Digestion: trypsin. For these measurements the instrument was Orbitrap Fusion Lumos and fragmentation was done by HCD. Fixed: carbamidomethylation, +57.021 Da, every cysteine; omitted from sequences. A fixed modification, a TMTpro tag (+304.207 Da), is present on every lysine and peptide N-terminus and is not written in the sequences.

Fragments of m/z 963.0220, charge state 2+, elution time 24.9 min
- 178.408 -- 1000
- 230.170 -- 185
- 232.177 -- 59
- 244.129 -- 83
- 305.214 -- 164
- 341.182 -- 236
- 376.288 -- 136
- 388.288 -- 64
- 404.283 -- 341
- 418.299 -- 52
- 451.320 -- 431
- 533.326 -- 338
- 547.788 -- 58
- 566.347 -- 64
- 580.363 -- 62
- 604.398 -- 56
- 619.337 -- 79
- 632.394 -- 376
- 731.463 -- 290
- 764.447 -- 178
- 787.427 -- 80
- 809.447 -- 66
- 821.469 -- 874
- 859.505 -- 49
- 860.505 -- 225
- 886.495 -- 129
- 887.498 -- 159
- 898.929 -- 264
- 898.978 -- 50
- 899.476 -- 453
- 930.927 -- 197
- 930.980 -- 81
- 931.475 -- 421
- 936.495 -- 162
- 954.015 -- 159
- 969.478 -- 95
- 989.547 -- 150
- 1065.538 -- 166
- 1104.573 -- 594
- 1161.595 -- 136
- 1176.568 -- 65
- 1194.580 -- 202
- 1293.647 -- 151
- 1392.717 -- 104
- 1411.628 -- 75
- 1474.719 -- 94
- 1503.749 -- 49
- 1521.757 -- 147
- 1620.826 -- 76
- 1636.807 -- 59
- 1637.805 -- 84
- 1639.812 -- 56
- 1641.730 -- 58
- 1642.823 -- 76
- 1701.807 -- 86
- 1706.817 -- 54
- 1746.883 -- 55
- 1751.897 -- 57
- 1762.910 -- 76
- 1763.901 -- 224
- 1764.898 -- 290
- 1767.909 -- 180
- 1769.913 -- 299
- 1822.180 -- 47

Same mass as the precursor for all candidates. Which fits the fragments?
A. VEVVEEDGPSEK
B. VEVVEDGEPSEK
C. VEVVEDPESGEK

VEVVEEDGPSEK (A).

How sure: firm, 99%
Ions assigned:
cleaved tag	305.214
a1	376.288
b1	404.283
y1	451.320
b2	533.326
y2	580.363
a3	604.398
b3	632.394
b4	731.463
y4	764.447
y5	821.469
b5	860.505
y6	936.495
prec-H2O^2+	954.015
b6	989.547
y7	1065.538
b7	1104.573
b8	1161.595
y8-H2O	1176.568
y8	1194.580
y9	1293.647
y10	1392.717
b11	1474.719
y11-H2O	1503.749
y11	1521.757